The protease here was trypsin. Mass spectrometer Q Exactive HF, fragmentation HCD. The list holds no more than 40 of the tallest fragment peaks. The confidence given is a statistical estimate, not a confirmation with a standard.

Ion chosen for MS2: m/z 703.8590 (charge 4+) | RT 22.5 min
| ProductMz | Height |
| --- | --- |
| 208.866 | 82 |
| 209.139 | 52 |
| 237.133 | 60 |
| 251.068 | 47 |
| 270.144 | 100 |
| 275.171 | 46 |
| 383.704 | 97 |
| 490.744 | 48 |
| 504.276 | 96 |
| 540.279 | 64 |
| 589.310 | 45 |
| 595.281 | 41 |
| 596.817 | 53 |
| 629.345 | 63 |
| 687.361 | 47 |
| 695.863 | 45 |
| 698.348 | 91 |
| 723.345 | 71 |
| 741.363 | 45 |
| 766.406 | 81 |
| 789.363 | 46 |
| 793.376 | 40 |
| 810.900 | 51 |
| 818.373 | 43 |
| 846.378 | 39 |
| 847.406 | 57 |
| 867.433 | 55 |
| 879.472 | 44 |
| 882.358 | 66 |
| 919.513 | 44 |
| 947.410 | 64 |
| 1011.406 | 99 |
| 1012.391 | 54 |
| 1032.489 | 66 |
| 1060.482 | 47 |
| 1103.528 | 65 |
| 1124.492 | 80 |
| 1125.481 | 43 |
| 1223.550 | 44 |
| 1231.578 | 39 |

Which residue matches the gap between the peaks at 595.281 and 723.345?
The step is 128.064; glutamine (Q) has residue mass 128.059 and matches it.

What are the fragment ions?
1011.41 -> y8; 1124.49 -> y9; 723.35 -> b6; 882.36 -> y7; 540.28 -> b9++; 237.13 -> b2; 867.43 -> y15++; 596.82 -> b10++; 209.14 -> a2; 810.90 -> y14++; 490.74 -> b8++; 1060.48 -> y9-CH4SO; 687.36 -> b18+++; 695.86 -> b12++; 1223.55 -> y10; 595.28 -> b5

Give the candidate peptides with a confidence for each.
HVETQQKEVLPTKAVIEEEM[Oxidation]TNSR
Confidence: 99%

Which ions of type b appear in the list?
b2, b5, b6, b8, b9, b10, b12 and b18.